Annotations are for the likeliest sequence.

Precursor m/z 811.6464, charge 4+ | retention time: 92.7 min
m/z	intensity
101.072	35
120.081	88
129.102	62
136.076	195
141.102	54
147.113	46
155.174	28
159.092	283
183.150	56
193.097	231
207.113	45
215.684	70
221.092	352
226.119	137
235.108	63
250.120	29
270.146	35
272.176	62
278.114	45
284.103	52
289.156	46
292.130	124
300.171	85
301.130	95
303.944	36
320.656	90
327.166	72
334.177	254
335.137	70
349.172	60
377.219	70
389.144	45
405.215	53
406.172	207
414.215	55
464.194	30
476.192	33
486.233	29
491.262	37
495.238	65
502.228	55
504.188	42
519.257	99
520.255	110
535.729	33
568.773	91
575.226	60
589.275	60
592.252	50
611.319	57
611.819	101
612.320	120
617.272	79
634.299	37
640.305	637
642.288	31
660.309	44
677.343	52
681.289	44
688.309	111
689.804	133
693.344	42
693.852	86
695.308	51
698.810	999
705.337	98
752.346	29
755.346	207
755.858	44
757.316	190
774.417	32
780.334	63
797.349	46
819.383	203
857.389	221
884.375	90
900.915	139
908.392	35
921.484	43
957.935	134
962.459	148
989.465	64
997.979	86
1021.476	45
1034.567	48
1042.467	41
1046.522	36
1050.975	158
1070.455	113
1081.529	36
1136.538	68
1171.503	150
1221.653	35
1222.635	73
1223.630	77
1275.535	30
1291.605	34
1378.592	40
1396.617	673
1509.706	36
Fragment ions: 147.113 y(1), 857.389 y(15)++, 962.459 y(17)++, 997.979 y(18)++, 989.465 b(8), 495.238 b(8)++, 1136.538 b(9), 568.773 b(9)++, 129.102 y(1)-H2O, 486.233 b(8)-H2O++, 101.072 Q immonium, 120.081 F immonium, 159.092 W immonium
Best candidate: EGFREEIQFIAPIPDKVGWGEEDSEHTK [60%]
Apparently also in the isolation window: GYIWNYGAIPQTWEDPGHSDK [z=3] - 221.092 b(2), 334.177 b(3), 349.172 y(3), 520.255 b(4), 634.299 b(5), 640.305 y(6), 884.375 y(8), 1070.455 y(9), 1171.503 y(10), 1396.617 y(12), 1509.706 y(13)

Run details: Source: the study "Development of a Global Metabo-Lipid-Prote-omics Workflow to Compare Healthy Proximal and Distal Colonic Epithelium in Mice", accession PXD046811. The sample was sourced from Mus musculus. Sample details: genotype: wild type; health: healthy. Digestion protease: trypsin. Recorded with HCD fragmentation (instrument: Q Exactive HF-X).